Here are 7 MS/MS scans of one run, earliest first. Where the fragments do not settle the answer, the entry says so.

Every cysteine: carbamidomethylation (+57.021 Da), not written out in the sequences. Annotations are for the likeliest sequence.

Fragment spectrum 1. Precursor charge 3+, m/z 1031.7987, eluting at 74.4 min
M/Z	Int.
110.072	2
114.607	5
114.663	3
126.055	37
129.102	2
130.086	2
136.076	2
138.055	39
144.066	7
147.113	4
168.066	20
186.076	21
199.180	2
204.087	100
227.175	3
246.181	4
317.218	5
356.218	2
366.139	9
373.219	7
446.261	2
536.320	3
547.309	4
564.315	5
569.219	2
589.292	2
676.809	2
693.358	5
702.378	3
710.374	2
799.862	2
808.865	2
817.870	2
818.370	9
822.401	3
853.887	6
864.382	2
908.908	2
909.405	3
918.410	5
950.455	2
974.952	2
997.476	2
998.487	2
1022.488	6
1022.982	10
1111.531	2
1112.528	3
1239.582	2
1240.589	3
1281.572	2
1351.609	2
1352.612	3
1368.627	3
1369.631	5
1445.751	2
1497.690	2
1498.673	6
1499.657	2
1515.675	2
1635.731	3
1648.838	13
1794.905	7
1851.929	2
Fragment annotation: y3 373.219, y5 589.292, y6 702.378, HexNAc fragment oxonium 138.055, HexNAc fragment oxonium 144.066, HexNAc-2H2O oxonium 168.066, HexNAc-H2O oxonium 186.076, HexNAc oxonium 204.087, HexHexNAc oxonium 366.139, Y0 1445.751, Y1 1648.838, Y1+Fuc 1794.905, Y2 1851.929
Possible identities:
1. AN[Glycan:HexNAc5Hex3Fuc1]STGTLVITDPTR, 90%
Modified residues: an N-glycan of composition HexNAc5Hex3Fuc1 on N2 | Precursor error: +2.9 ppm | Species: Homo sapiens

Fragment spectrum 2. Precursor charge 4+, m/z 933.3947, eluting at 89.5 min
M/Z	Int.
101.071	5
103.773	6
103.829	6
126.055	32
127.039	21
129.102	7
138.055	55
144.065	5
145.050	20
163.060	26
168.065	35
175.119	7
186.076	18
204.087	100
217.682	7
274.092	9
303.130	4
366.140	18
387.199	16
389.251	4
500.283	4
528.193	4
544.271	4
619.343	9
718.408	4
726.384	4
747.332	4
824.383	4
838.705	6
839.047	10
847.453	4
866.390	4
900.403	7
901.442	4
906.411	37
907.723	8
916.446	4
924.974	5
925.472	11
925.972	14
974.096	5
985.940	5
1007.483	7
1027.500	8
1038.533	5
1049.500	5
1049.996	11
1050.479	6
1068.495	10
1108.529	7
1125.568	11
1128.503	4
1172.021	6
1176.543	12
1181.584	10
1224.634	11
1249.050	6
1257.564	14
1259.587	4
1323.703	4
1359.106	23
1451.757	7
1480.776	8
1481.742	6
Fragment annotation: y1 175.119, y3 389.251, y5 619.343, y6 718.408, y7 847.453, y8 1007.483, y9 1108.529, b7 747.332, y4-H2O 500.283, HexNAc fragment oxonium 138.055, HexNAc fragment oxonium 144.065, HexNAc-2H2O oxonium 168.065, HexNAc-H2O oxonium 186.076, HexNAc oxonium 204.087, HexHexNAc oxonium 366.140, Hex2HexNAc oxonium 528.193, Y0^3+ 838.705, Y1^3+ 906.411, Y2^3+ 974.096, Y0^2+ 1257.564, Y1^2+ 1359.106
Possible identities:
1. MDKSDAVSHTGNYTCEVTELTR plus an N-glycan near 1216 Da; its composition is open, 90%

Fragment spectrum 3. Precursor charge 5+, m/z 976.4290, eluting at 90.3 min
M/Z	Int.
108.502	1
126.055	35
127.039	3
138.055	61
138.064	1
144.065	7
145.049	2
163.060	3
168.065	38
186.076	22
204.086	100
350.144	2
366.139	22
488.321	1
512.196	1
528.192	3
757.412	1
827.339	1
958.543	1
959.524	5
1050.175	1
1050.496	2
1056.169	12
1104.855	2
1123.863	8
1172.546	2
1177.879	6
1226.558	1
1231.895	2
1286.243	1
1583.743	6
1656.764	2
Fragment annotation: no assignments
Possible identities: unknown

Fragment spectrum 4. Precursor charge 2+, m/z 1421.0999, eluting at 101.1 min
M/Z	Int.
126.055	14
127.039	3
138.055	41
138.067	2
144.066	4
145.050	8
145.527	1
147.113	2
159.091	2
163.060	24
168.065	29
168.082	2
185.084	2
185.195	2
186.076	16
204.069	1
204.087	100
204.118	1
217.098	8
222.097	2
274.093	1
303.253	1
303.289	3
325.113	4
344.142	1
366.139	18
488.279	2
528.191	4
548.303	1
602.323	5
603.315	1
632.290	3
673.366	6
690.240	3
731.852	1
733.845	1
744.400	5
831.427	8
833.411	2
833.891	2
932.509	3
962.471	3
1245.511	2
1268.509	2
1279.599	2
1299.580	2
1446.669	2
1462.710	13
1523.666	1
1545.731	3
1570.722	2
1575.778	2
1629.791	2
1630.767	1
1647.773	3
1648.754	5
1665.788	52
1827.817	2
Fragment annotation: y1 147.113, y4 488.279, y5 602.323, y6 673.366, y7 744.400, y8 831.427, y9 962.471, b5 632.290, b12-NH3 1299.580, HexNAc fragment oxonium 138.055, HexNAc fragment oxonium 144.066, HexNAc-2H2O oxonium 168.065, HexNAc-H2O oxonium 186.076, HexNAc oxonium 204.087, HexHexNAc oxonium 366.139, Hex2HexNAc oxonium 528.191, Y0^2+ 731.852, Y1^2+ 833.411, Y0 1462.710, Y1 1665.788, immonium W 159.091
Possible identities:
1. SLWN[Glycan:HexNAc2Hex6]MSAANNNIK, 90%
Modified residues: an N-glycan of composition HexNAc2Hex6 on N4 | Precursor error: +2.1 ppm | Species: Homo sapiens

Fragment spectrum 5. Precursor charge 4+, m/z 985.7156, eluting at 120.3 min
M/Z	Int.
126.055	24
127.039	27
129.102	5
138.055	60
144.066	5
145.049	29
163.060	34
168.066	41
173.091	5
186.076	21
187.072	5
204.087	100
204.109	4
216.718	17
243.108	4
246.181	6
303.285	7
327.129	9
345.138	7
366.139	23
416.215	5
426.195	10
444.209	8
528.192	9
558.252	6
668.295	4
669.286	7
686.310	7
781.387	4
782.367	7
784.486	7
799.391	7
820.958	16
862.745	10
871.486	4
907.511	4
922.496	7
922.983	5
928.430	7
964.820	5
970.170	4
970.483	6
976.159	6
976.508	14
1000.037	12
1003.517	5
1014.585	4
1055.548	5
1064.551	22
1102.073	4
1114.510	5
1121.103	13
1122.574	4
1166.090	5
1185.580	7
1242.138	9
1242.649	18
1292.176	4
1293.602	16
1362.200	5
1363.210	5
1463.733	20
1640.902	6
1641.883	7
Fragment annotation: y2 246.181, y7 784.486, y9 1014.585, b2 187.072, b4 345.138, b5 444.209, b6 558.252, b7 686.310, b8 799.391, b9 928.430, b11 1114.510, y1-H2O 129.102, b4-H2O 327.129, b5-H2O 426.195, b7-H2O 668.295, b7-NH3 669.286, b8-H2O 781.387, b8-NH3 782.367, b23-H2O^2+ 1166.090, a5 416.215, HexNAc fragment oxonium 138.055, HexNAc fragment oxonium 144.066, HexNAc-2H2O oxonium 168.066, HexNAc-H2O oxonium 186.076, HexNAc oxonium 204.087, HexHexNAc oxonium 366.139, Hex2HexNAc oxonium 528.192, Y1^3+ 976.159, Y0^2+ 1362.200, Y1^2+ 1463.733, int AT 173.091, int NQ 243.108
Possible identities:
1. ADGTVNQIEGEATPVN[Glycan:HexNAc2Hex5]LTEPAKLEVK, 90%
Modified residues: an N-glycan of composition HexNAc2Hex5 on N16 | Precursor error: +2.0 ppm | Species: Homo sapiens

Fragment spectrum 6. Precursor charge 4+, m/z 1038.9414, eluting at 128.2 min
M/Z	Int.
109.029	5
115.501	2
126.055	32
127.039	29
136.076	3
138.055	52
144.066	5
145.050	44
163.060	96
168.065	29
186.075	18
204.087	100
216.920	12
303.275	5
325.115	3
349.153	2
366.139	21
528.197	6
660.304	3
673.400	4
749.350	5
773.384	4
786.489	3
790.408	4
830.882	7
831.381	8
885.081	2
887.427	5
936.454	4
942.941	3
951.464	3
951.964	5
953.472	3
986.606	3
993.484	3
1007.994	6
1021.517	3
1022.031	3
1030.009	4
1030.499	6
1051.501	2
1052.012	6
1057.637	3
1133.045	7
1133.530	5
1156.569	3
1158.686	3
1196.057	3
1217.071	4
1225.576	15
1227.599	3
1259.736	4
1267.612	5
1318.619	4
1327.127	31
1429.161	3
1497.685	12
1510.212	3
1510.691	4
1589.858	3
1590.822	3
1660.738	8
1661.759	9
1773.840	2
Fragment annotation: y10 1156.569, y13 1497.685, y13^2+ 749.350, y14 1660.738, y14^2+ 830.882, y15 1773.840, y15^2+ 887.427, y16^2+ 951.464, y17^2+ 1007.994, y18^2+ 1051.501, y19^2+ 1133.045, b3 349.153, b7 790.408, b8 953.472, y11-H2O 1267.612, y16-NH3^2+ 942.941, b6-NH3 660.304, b7-NH3 773.384, b8-NH3 936.454, HexNAc fragment oxonium 138.055, HexNAc fragment oxonium 144.066, HexNAc-2H2O oxonium 168.065, HexNAc-H2O oxonium 186.075, HexNAc oxonium 204.087, HexHexNAc oxonium 366.139, Hex2HexNAc oxonium 528.197, Y1^3+ 885.081, Y0^2+ 1225.576, Y1^2+ 1327.127, immonium Y 136.076, y14^2+ 13C 831.381, y16^2+ 13C 951.964
Possible identities:
1. AN[Glycan:HexNAc2Hex8]YSLQIYPDESHYFTSSSLK, 90%
Modified residues: an N-glycan of composition HexNAc2Hex8 on N2 | Precursor error: +2.7 ppm | Species: Homo sapiens

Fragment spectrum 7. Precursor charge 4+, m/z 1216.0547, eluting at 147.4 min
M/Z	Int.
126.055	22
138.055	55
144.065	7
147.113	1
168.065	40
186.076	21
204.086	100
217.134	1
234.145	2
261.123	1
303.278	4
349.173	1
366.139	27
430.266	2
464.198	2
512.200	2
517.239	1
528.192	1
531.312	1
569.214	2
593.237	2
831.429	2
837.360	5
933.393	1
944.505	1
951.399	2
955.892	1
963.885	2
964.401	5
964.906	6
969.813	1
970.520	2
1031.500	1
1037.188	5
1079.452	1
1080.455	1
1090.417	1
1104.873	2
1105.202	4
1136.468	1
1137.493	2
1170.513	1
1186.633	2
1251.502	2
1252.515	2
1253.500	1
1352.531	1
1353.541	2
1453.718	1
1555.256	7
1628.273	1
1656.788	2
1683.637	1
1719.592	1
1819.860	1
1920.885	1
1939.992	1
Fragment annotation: y1 147.113, y4 430.266, y5 531.312, y7 831.429, y8 944.505, y10 1186.633, y17^2+ 970.520, HexNAc fragment oxonium 138.055, HexNAc fragment oxonium 144.065, HexNAc-2H2O oxonium 168.065, HexNAc-H2O oxonium 186.076, HexNAc oxonium 204.086, HexHexNAc oxonium 366.139, Hex2HexNAc oxonium 528.192, Y1^3+ 1037.188, Y2^3+ 1104.873, Y0^2+ 1453.718, Y1^2+ 1555.256, Y2^2+ 1656.788, Y2^3+ 13C 1105.202
Possible identities:
1. VDHESLNATPQVAMQVLEIHYTPSVK plus an N-glycan near 1955 Da; its composition is open, 90%

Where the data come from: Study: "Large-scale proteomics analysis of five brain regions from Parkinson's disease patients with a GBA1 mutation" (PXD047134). The material is from Homo sapiens. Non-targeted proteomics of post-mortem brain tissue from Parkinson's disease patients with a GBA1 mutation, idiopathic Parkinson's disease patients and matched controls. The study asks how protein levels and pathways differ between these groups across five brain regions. Recorded for this sample: material: brain tissue; clinical group: idiopathic Parkinson's disease. enzyme=trypsin. For these measurements the instrument was Q Exactive HF and fragmentation was done by HCD.